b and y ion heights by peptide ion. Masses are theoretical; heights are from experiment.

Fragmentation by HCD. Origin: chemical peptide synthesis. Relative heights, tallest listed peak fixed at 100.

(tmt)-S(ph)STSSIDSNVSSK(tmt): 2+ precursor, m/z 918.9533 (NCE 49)
(376.28,100%) <y1>, (397.17,24%) <b1>, (463.31,81%) <y2>, (550.34,88%) <y3>, (649.41,26%) <y4>
(850.48,12%) <y6>

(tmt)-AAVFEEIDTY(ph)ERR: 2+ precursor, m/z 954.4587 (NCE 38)
(175.12,86%) <y1>, (301.21,68%) <b1>, (331.22,15%) <y2>, (372.24,100%) <b2>, (471.31,83%) <b3>
(618.38,27%) <b4>, (747.42,31%) <b5>, (804.34,41%) <y5>, (867.40,15%) <b12^2>, (989.55,17%) <b7>
(1032.45,8%) <y7>, (1104.58,42%) <b8>, (1161.49,9%) <y8>, (1205.63,10%) <b9>, (1733.80,8%) <b12>

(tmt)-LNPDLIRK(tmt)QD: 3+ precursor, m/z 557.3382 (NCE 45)
(134.04,2%) <y1>, (262.10,3%) <y2>, (343.25,48%) <b1>, (388.23,2%) <y4^2>, (444.78,3%) <y5^2>
(457.30,100%) <b2>, (501.32,60%) <y6^2>, (526.33,5%) <b7^2>, (554.35,5%) <b3>, (558.83,2%) <y7^2>
(607.36,18%) <y8^2>, (619.36,24%) <y3>, (664.38,13%) <y9^2>, (669.38,93%) <b4>, (775.46,3%) <y4>
(782.46,18%) <b5>, (895.55,4%) <b6>, (1001.63,3%) <y6>, (1051.65,2%) <b7>, (1213.71,5%) <y8>
(1327.75,2%) <y9>

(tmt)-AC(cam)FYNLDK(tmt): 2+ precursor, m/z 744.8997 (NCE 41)
(301.21,45%) <b1>, (376.28,100%) <y1>, (461.24,62%) <b2>, (491.30,24%) <y2>, (604.39,17%) <y3>
(608.31,43%) <b3>, (718.43,21%) <y4>, (771.37,25%) <b4>, (881.49,18%) <y5>, (885.41,43%) <b5>
(998.50,11%) <b6>, (1028.56,11%) <y6>, (1113.52,25%) <b7>, (1188.59,10%) <y7>

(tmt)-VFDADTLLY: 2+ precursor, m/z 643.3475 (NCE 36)
(182.08,9%) <y1>, (295.17,10%) <y2>, (329.24,9%) <b1>, (476.31,6%) <b2>, (591.33,31%) <b3>
(662.37,23%) <b4>, (777.40,81%) <b5>, (878.45,100%) <b6>, (991.53,26%) <b7>, (1104.61,1%) <b8>

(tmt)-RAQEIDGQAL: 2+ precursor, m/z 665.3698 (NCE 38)
(132.10,13%) <y1>, (203.14,13%) <y2>, (386.27,5%) <b1>, (414.25,6%) <b5^2>, (457.31,1%) <b2>
(471.76,100%) <b6^2>, (500.27,20%) <b7^2>, (564.30,79%) <b8^2>, (585.37,2%) <b3>, (599.82,19%) <b9^2>
(714.41,9%) <b4>, (827.49,3%) <b5>, (942.52,15%) <b6>, (999.54,13%) <b7>, (1127.60,7%) <b8>
(1198.64,2%) <b9>

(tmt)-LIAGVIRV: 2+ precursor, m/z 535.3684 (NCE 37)
(118.09,1%) <y1>, (274.19,2%) <y2>, (343.25,18%) <b1>, (387.27,2%) <y3>, (456.34,10%) <b2>
(476.83,15%) <b7^2>, (486.34,100%) <y4>, (527.38,5%) <b3>, (543.36,5%) <y5>, (584.40,20%) <b4>
(614.40,10%) <y6>, (683.47,33%) <b5>, (727.48,16%) <y7>, (796.55,9%) <b6>

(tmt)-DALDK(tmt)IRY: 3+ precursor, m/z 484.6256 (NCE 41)
(182.08,6%) <y1>, (338.18,7%) <y2>, (345.20,40%) <b1>, (404.77,25%) <y4^2>, (416.23,53%) <b2>
(451.27,5%) <y3>, (462.28,3%) <y5^2>, (501.31,93%) <b5^2>, (518.82,3%) <y6^2>, (529.32,32%) <b3>
(554.34,24%) <y7^2>, (557.85,27%) <b6^2>, (644.35,100%) <b4>, (808.52,2%) <y4>, (923.55,2%) <y5>

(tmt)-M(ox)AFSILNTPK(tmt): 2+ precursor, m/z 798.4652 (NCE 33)
(376.28,14%) <y1>, (377.21,18%) <b1>, (448.24,10%) <b2>, (473.33,100%) <y2>, (574.38,19%) <y3>
(595.31,7%) <b3>, (682.34,8%) <b4>, (688.42,24%) <y4>, (795.43,8%) <b5>, (801.50,25%) <y5>
(908.51,4%) <b6>, (914.59,7%) <y6>, (1001.62,7%) <y7>, (1022.55,4%) <b7>, (1123.60,3%) <b8>
(1148.69,5%) <y8>, (1219.72,4%) <y9>

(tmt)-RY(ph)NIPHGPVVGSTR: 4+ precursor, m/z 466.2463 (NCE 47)
(175.12,39%) <y1>, (193.64,3%) <b1^2>, (260.15,2%) <y5^2>, (276.17,6%) <y2>, (315.15,4%) <b2^2>
(363.20,6%) <y3>, (364.18,11%) <b6^3>, (372.18,100%) <b3^2>, (383.19,3%) <b7^3>, (386.27,5%) <b1>
(420.22,60%) <y4>, (428.72,44%) <b4^2>, (455.25,10%) <y9^2>, (477.24,30%) <b5^2>, (519.29,58%) <y5>
(545.77,6%) <b6^2>, (574.28,6%) <b7^2>, (618.36,19%) <y6>, (629.30,2%) <b2>, (743.34,30%) <b3>
(772.43,3%) <y8>, (856.43,13%) <b4>

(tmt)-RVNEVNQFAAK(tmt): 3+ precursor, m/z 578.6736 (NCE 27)
(333.21,4%) <y4^2>, (364.72,18%) <b4^2>, (376.28,23%) <y1>, (414.25,11%) <b5^2>, (447.31,55%) <y2>
(471.27,21%) <b6^2>, (518.35,79%) <y3>, (535.30,95%) <b7^2>, (608.84,100%) <b8^2>, (644.35,58%) <b9^2>
(665.42,43%) <y4>, (679.87,15%) <b10^2>, (793.48,5%) <y5>, (827.49,8%) <b5>, (907.52,7%) <y6>
(941.54,6%) <b6>, (1006.59,5%) <y7>

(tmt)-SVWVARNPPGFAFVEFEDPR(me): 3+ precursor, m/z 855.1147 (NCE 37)
(189.13,12%) <y1>, (286.19,100%) <y2>, (317.20,5%) <b1>, (416.27,5%) <b2>, (464.78,4%) <b6^2>
(521.80,3%) <b7^2>, (602.35,4%) <b3>, (647.37,1%) <b10^2>, (701.42,4%) <b4>, (720.90,3%) <b11^2>
(756.42,7%) <b12^2>, (772.46,2%) <b5>, (829.95,8%) <b13^2>, (879.49,4%) <b14^2>, (928.56,1%) <b6>
(944.01,6%) <b15^2>, (1017.54,1%) <b16^2>, (1042.60,3%) <b7>, (1082.06,1%) <b17^2>, (1139.58,9%) <b18^2>
(1424.68,1%) <y12>

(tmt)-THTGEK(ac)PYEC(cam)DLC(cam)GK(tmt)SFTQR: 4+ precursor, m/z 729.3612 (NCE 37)
(175.12,33%) <y1>, (234.64,6%) <b2^2>, (285.17,8%) <b3^2>, (303.18,4%) <y2>, (313.68,13%) <b4^2>
(331.22,23%) <b1>, (378.20,26%) <b5^2>, (404.23,6%) <y3>, (463.25,90%) <b6^2>, (468.28,38%) <b2>
(498.30,4%) <y6^2>, (511.78,9%) <b7^2>, (526.81,12%) <y7^2>, (551.29,8%) <y4>, (569.32,20%) <b3>
(593.31,6%) <b8^2>, (606.82,24%) <y8^2>, (626.35,14%) <b4>, (638.33,8%) <y5>, (663.36,68%) <y9^2>
(663.98,8%) <y14^3>, (720.88,21%) <y10^2>, (755.39,62%) <b5>, (800.89,43%) <y11^2>, (865.41,50%) <y12^2>
(925.49,32%) <b6>, (946.95,44%) <y13^2>, (995.47,100%) <y14^2>, (1080.52,4%) <y15^2>, (1212.64,5%) <y8>

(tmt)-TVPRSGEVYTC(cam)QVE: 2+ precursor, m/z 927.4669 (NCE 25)
(148.06,2%) <y1>, (247.13,3%) <y2>, (331.22,5%) <b1>, (375.19,3%) <y3>, (430.29,14%) <b2>
(528.31,2%) <b8^2>, (535.22,3%) <y4>, (609.84,2%) <b9^2>, (636.27,3%) <y5>, (660.36,3%) <b10^2>
(740.38,10%) <b11^2>, (799.33,2%) <y6>, (804.41,62%) <b12^2>, (853.94,100%) <b13^2>, (956.54,4%) <b7>
(1055.60,5%) <b8>, (1218.67,3%) <b9>, (1479.75,2%) <b11>